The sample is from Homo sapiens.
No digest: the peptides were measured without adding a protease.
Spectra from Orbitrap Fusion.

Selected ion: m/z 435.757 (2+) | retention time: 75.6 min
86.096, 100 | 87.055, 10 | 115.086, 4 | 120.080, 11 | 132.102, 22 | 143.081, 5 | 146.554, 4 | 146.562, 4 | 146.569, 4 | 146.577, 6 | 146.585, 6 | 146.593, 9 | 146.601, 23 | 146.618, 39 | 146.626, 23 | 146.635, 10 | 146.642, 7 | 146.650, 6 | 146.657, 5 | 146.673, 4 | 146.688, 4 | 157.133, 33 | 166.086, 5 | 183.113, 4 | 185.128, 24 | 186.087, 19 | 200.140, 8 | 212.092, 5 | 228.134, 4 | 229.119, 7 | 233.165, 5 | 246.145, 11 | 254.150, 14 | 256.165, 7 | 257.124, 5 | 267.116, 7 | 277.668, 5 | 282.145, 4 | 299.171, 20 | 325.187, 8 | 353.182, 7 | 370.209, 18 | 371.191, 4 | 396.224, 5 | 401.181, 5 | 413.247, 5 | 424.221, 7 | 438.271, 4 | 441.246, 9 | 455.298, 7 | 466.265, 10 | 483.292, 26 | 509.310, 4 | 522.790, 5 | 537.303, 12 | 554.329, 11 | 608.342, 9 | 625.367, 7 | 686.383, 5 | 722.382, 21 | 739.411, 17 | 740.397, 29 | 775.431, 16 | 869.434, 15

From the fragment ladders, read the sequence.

The precursor at m/z 435.757 with charge 2+ has a neutral mass of 869.499 Da.

Beginning at water plus a proton (19.018), read the y ions from the C-terminus:
y1 132.102: +113.084 = L/I
y2 246.145: +114.043 = N
y? 686.383: +440.238 = a gap, not read here
From the final y ion to the full peptide (MH+): 184.12 = maybe A + L/I; order not shown

Start at 1.007 (a proton) and follow the b series from the N-terminus:
b2 185.128: +184.121 = maybe A + L/I; order not shown
b3 256.165: +71.037 = A
b4 370.209: +114.044 = N
b5 483.292: +113.083 = L/I
b6 554.329: +71.037 = A
b7 625.367: +71.038 = A
b8 739.411: +114.044 = N
How far from the last b ion to MH+ minus water? 113.09 = L/I

The steps fix {184.121}ANLAANL, where a mass stands for residues that they leave open. Any L could be I.

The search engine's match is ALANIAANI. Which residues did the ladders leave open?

- AL: calculated 184.121, observed 184.121
Calculated mass 869.497 Da; observed 869.499 Da.

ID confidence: confident, 99%
Labelled peaks:
| m/z | ion |
|---|---|
| 86.096 | imm. L/I |
| 157.133 | a2 |
| 483.292 | b5 |
| 185.128 | b2 |
| 132.102 | y1 |
| 722.382 | b8-NH3 |
| 299.171 | y3-H2O |
| 186.087 | AN internal |
| 370.209 | b4 |
| 739.411 | b8 |
| 537.303 | b6-NH3 |
| 554.329 | b6 |
| 246.145 | y2 |
| 466.265 | b5-NH3 |
| 87.055 | imm. N |
| 608.342 | b7-NH3 |
| 455.298 | a5 |
| 256.165 | b3 |
| 353.182 | b4-NH3 |
| 625.367 | b7 |
| 229.119 | y2-NH3 |
| 686.383 | y7 |
| 257.124 | AAN internal |
| 143.081 | AA internal |
| 228.134 | y2-H2O |
| 115.086 | AA-CO internal |
| 371.191 | y4-NH3 |